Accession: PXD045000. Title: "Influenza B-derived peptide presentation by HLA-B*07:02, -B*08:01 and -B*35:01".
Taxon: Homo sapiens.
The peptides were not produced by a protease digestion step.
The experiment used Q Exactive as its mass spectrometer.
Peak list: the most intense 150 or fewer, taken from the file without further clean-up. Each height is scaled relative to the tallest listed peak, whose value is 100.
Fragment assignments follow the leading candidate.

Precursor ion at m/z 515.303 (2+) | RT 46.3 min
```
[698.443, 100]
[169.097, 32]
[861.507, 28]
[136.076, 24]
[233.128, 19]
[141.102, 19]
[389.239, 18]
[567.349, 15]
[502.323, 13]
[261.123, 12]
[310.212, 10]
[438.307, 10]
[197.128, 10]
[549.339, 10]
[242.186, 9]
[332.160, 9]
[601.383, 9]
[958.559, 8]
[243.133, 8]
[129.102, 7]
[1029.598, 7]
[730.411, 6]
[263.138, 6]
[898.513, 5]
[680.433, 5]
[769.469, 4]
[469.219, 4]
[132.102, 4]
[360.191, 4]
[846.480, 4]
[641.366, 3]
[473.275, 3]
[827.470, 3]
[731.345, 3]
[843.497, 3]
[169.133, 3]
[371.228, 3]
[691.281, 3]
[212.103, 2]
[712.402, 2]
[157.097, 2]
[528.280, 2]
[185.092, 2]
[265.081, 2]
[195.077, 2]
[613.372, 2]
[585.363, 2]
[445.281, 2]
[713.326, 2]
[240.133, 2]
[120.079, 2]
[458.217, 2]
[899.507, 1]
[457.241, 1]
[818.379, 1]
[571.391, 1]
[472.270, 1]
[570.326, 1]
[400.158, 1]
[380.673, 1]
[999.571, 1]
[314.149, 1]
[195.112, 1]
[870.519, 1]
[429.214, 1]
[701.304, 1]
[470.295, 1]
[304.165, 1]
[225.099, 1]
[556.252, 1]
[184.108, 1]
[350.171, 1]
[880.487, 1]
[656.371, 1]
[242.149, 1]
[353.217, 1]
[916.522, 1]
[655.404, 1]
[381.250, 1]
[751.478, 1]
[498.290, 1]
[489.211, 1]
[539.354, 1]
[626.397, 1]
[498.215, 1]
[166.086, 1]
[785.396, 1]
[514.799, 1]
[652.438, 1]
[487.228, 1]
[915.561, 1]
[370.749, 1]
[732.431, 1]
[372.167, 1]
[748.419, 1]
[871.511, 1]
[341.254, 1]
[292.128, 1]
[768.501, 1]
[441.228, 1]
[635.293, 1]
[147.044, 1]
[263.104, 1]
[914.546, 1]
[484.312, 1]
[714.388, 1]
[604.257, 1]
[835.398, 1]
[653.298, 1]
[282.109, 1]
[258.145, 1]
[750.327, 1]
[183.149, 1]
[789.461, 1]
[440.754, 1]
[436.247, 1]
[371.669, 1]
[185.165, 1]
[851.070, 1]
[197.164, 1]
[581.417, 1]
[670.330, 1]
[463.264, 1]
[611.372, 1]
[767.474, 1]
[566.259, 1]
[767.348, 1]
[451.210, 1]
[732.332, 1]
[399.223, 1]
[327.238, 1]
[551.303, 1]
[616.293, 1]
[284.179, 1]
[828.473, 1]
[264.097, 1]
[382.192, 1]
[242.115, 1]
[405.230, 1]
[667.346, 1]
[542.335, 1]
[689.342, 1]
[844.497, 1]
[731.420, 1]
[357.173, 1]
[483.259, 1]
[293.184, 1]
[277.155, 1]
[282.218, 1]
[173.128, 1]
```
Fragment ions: y1 +L at 132.102, y3 +KE at 389.239, y4 +I at 502.323, y6 +PV at 698.443, y7 +Y at 861.507, y8 +P at 958.559, b2 +AP at 169.097, b3 +Y at 332.160, b4 +P at 429.214, b5 +V at 528.280, b6 +I at 641.366, y2-H2O at 243.133, y3-H2O at 371.228, y4-H2O at 484.312, y6-H2O at 680.433, y7-H2O at 843.497, b3-H2O at 314.149, b8-H2O at 880.487, a2 at 141.102, a3 at 304.165, a6 at 613.372, prec at 1029.598, internal-PV-CO at 169.133, internal-PV at 197.128, internal-PY-CO at 233.128, internal-KE-H2O at 240.133, internal-IK at 242.186, internal-KE at 258.145, internal-PY at 261.123, internal-PVI at 310.212, internal-VIK at 341.254, internal-YPV at 360.191, internal-PVIK at 438.307, internal-PYPV at 457.241, internal-VIKE at 470.295, internal-YPVI at 473.275, internal-PVIKE at 567.349, internal-PYPVI at 570.326, immonium Y at 136.076, y7-H2O isotope at 844.497
Putative peptide: APYPVIKEL
Posterior probability: 99%
Other contenders: -
PTMs: none | Elemental formula: C50H80N10O13 | Intensity explained: 73% | From protein: Dyslexia-associated protein KIAA0319-like protein (KIAA0319L, Q8IZA0) | Residues: 301-309